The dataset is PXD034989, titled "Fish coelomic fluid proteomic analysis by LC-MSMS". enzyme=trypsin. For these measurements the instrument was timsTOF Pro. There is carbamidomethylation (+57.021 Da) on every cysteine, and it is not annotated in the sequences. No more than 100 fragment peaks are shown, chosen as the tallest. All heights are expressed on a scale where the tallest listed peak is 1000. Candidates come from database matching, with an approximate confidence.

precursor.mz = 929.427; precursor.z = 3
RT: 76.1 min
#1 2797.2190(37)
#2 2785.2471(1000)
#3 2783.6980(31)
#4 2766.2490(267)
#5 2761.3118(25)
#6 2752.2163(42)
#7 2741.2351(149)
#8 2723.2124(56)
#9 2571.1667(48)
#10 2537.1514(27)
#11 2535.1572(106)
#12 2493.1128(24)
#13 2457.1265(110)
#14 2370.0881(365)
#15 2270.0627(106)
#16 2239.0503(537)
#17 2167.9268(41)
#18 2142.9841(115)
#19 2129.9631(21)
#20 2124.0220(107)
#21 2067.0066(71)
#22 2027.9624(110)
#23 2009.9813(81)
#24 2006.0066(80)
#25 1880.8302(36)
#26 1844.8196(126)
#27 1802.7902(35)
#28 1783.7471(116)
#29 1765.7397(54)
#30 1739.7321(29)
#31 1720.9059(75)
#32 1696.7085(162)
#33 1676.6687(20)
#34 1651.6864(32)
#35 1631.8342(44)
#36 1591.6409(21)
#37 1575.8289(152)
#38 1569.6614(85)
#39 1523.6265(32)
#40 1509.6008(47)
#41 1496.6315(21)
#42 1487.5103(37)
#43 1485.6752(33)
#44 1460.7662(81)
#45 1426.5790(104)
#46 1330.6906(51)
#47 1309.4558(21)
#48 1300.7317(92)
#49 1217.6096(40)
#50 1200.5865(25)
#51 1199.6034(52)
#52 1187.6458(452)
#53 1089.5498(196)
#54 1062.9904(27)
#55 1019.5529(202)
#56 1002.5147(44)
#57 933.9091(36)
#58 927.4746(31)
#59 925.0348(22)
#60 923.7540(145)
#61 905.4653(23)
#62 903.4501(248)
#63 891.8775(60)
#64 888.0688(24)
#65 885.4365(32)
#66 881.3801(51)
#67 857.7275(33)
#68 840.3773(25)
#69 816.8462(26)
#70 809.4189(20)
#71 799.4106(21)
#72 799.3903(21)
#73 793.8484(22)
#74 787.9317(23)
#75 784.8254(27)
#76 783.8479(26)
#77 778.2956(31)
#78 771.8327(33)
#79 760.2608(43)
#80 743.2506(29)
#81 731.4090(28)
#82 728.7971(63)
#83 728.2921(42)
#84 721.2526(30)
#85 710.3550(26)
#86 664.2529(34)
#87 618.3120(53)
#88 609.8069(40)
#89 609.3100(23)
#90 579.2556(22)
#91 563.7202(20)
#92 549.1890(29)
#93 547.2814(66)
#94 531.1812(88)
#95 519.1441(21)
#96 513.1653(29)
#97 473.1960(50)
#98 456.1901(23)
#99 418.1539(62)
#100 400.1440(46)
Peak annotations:
y6	710.3550
y7 +V	809.4189
y9 +PL	1019.5529
y11 +PA	1187.6458
y12 +L	1300.7317
y13 +C	1460.7662
y15 +FL	1720.9059
y17 +CE	2009.9813
y18 +G	2067.0066
y19 +G	2124.0220
b4	418.1539
b5 +M	549.1890
y8-17	905.4653
b4-18	400.1440
b5-18	531.1812
b8-17	760.2608
parent-17(3+)	923.7540
ID: ESNSMNGGCEFLCLPAPLVNQHSPK (prob. 99%)
Formula: C117H184N34O39S3 | Monoisotopic mass: 2785.2622 Da | Share of listed intensity explained: 21% | Cleavages seen: 12 of 24 | From protein: Low-density lipoprotein receptor-like (ldlrb, A0A8D0DDB6) | Precursor neutral mass: 2785.259 Da | Order not shown by the fragments: E1-S4, C9-E10, F11-L12, P15-A16, P17-L18, N20-K25